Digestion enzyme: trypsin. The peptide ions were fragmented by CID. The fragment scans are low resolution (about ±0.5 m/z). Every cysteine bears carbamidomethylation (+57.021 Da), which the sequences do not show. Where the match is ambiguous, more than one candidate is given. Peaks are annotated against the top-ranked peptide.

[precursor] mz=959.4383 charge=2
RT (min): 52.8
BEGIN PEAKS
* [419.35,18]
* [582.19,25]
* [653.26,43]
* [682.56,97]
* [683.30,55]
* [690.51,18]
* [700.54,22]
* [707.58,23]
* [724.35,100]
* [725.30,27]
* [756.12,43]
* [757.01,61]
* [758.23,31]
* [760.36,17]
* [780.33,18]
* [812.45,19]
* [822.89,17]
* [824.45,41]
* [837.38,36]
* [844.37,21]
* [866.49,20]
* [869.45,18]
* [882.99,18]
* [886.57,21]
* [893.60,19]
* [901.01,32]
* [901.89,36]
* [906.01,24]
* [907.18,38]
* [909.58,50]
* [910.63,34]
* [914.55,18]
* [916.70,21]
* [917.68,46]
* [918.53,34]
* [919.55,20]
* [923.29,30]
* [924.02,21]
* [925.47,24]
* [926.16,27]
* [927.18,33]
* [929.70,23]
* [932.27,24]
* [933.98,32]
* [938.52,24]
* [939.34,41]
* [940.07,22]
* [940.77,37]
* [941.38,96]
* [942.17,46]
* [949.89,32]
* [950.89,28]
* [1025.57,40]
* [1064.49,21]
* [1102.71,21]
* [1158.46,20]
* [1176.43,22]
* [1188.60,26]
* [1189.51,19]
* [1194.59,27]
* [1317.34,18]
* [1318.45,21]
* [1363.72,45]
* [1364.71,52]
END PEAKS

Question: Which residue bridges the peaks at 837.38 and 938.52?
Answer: The peaks are 101.14 apart, matching threonine (T) with residue mass 101.05.

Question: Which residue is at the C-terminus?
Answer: Lysine, written K.

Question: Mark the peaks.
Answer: 419.35 y4 or y8^2; 582.19 y5; 653.26 y6; 724.35 y7; 725.30 y7 13C; 837.38 y8; 938.52 y9; 1025.57 y10; 1064.49 b9-NH3; 1176.43 b10-H2O; 1188.60 y11; 1189.51 y11 13C; 1194.59 b10; 1318.45 b12-H2O

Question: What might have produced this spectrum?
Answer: LNDEEEYSTIAAYGQSK - 99%

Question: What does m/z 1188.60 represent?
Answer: The peak at m/z 1188.60 comes from y11, that is, the last 11 residues (YSTIAAYGQSK), charge 1+.

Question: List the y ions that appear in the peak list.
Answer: y5, y6, y7, y8, y9, y10 and y11.

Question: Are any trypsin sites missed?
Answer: The peptide contains none.

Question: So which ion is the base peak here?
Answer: The ion y7 gives the peak at m/z 724.35; it corresponds to the last 7 residues (AAYGQSK), charge 1+.